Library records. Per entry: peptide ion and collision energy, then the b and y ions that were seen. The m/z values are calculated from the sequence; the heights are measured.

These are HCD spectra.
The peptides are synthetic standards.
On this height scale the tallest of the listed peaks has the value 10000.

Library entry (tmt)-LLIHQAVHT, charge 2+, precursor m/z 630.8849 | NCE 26
257.124; 5898 = y_2
343.254; 500 = b_1
353.744; 200 = b_4++
356.193; 700 = y_3
417.774; 1600 = b_5++
427.230; 700 = y_4
453.292; 4700 = b_6++
456.338; 800 = b_2
502.826; 4399 = b_7++
555.289; 500 = y_5
569.422; 1300 = b_3
571.356; 8799 = b_8++
692.347; 500 = y_6
706.481; 1700 = b_4
805.432; 300 = y_7
834.540; 2100 = b_5
905.577; 4399 = b_6
918.516; 500 = y_8
1004.645; 10000 = b_7

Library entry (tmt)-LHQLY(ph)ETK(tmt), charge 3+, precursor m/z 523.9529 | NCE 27
240.660; 600 = b_2++
304.690; 10000 = b_3++
343.254; 700 = b_1
361.232; 6699 = b_4++
376.276; 5801 = y_1
477.323; 5400 = y_2
480.313; 5498 = b_2
481.743; 3501 = y_5++
482.746; 8999 = b_5++
545.773; 2500 = y_6++
547.268; 4199 = b_6++
597.792; 700 = b_7++
606.366; 4600 = y_3
608.372; 3201 = b_3
849.396; 6401 = y_4
962.480; 1100 = y_5

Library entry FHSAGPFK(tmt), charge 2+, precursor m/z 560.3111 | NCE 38
285.135; 10000 = b_2
372.167; 1500 = b_3
376.276; 4500 = y_1
486.777; 800 = y_7++
523.344; 400 = y_2
620.397; 2900 = y_3
677.418; 4199 = y_4
748.456; 2900 = y_5
835.488; 6001 = y_6

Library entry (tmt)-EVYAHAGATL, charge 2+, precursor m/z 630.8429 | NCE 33
233.150; 1000 = y_2
359.213; 400 = b_1
415.224; 7998 = b_5++
432.245; 400 = y_5
450.742; 4099 = b_6++
458.281; 500 = b_2
479.253; 10000 = b_7++
514.772; 6401 = b_8++
565.296; 2000 = b_9++
569.304; 400 = y_6
621.345; 1200 = b_3
692.382; 4800 = b_4
829.441; 1200 = b_5
900.478; 200 = b_6
957.499; 100 = b_7

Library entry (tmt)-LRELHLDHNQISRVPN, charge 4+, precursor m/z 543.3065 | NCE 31
133.061; 3333 = y_1
230.114; 4722 = y_2
415.242; 1945 = b_8+++
453.256; 9722 = b_9+++
464.254; 833 = y_8++
495.942; 7778 = b_10+++
532.783; 1111 = y_9++
553.830; 9165 = b_7++
572.315; 10000 = y_5
614.681; 2222 = b_13+++
622.359; 7500 = b_8++
647.704; 1666 = b_14+++
679.381; 2500 = b_9++
685.399; 6943 = y_6
813.458; 2778 = y_7

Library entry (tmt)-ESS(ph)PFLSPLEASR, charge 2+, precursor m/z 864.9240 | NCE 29
175.119; 2200 = y_1
262.151; 300 = y_2
333.188; 1500 = y_3
359.213; 3101 = b_1
446.245; 1000 = b_2
462.231; 300 = y_4
613.243; 900 = b_3
672.367; 2300 = y_6
759.400; 3201 = y_7
857.364; 800 = b_5
872.484; 1000 = y_8
970.448; 1200 = b_6
1019.552; 400 = y_9
1116.605; 10000 = y_10
1370.635; 400 = y_12

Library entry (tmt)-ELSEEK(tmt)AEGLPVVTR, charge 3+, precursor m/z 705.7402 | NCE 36
175.119; 4800 = y_1
276.167; 800 = y_2
359.213; 3401 = b_1
375.235; 500 = y_3
472.297; 1600 = b_2
474.303; 100 = y_4
559.329; 900 = b_3
571.356; 3101 = y_5
587.840; 2300 = b_6++
623.358; 1600 = b_7++
649.903; 2500 = y_10++
684.440; 500 = y_6
687.879; 2900 = b_8++
688.371; 3601 = b_4
714.425; 2200 = y_11++
716.390; 6499 = b_9++
741.462; 3601 = y_7
772.932; 10000 = b_10++
778.946; 700 = y_12++
817.414; 1801 = b_5
821.459; 1300 = b_11++
822.462; 3000 = y_13++
870.504; 2100 = y_8
870.993; 4900 = b_12++
879.004; 3601 = y_14++
920.527; 1400 = b_13++
941.541; 2000 = y_9
971.051; 2600 = b_14++
1431.773; 200 = b_9
1544.857; 300 = b_10

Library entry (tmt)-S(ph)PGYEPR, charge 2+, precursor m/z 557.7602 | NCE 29
175.119; 600 = y_1
272.172; 10000 = y_2
397.169; 5498 = b_1
401.214; 700 = y_3
551.243; 300 = b_3
564.278; 400 = y_4
714.306; 800 = b_4
718.352; 5200 = y_6
843.349; 4399 = b_5

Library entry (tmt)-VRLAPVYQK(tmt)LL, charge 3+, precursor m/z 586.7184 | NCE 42
132.102; 1971 = y_1
243.174; 6479 = b_2++
245.186; 1831 = y_2
299.716; 1267 = b_3++
329.239; 1127 = b_1
335.234; 3240 = b_4++
383.760; 10000 = b_5++
433.295; 5776 = b_6++
485.340; 1831 = b_2
514.826; 4365 = b_7++
578.856; 5913 = b_8++
598.424; 1127 = b_3
602.444; 7041 = y_3
669.461; 2817 = b_4
730.502; 4226 = y_4
757.485; 1549 = b_9++
766.514; 986 = b_5
865.582; 3098 = b_6
893.566; 5068 = y_5
992.634; 845 = y_6
1028.645; 2957 = b_7
1089.687; 1409 = y_7
1156.704; 2253 = b_8

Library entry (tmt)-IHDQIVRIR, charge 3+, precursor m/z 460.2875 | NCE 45
175.119; 10000 = y_1
240.660; 3999 = b_2++
288.203; 2363 = y_2
298.174; 2363 = b_3++
328.732; 182 = y_5++
343.254; 9092 = b_1
362.203; 1273 = b_4++
392.761; 1455 = y_6++
444.304; 364 = y_3
450.275; 364 = y_7++
480.313; 2546 = b_2
518.804; 545 = y_8++
543.373; 728 = y_4
595.340; 4363 = b_3
656.457; 182 = y_5
723.399; 728 = b_4
784.515; 364 = y_6
899.542; 364 = y_7